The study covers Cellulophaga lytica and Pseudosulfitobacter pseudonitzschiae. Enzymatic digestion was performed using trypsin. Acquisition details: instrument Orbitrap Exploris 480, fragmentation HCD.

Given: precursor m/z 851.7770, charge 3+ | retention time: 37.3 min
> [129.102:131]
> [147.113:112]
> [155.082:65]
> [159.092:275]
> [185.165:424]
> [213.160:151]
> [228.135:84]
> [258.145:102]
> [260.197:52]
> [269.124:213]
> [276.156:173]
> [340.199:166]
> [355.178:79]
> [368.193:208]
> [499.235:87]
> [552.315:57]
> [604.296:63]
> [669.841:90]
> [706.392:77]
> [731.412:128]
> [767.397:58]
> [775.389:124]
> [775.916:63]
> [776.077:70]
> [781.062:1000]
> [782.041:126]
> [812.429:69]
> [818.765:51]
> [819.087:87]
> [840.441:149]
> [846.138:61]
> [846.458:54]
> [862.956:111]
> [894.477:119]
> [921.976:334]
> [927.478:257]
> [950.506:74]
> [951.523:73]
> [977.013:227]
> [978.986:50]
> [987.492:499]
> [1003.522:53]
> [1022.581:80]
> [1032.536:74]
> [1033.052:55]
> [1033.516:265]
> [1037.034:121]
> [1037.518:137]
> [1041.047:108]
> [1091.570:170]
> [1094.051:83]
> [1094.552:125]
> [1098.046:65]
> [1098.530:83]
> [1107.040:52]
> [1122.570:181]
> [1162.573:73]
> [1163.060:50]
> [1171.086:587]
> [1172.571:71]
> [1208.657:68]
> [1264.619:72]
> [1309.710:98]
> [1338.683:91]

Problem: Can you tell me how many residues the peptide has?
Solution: Peptide length = 23 residues.

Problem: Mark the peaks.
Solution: y1 +K (147.113), y2 +E (276.156), y6 (604.296), y12 (1338.683), y12^2 (669.841), y14^2 +LV (775.916), y15^2 +E (840.441), y16^2 +Y (921.976), y17^2 +M (987.492), y18^2 +V (1037.034), y19^2 +N (1094.051), y20^2 +G (1122.570), y21^2 +P (1171.086), y21^3 (781.062), b2 +VL (213.160), b19^2 (1032.536), y1-18 (129.102), y2-18 (258.145), y14-17^2 (767.397), y17-17^2 (978.986), y21-17^2 (1162.573), a2 (185.165), internal IGG (228.135), internal PGN (269.124), internal PGNV (368.193), internal PGNVM (499.235), y19^2 iso1 (1094.552)

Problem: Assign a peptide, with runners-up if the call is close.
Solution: VLPGNVMYELVHNDRVIGGVDEK
P(correct): 0.99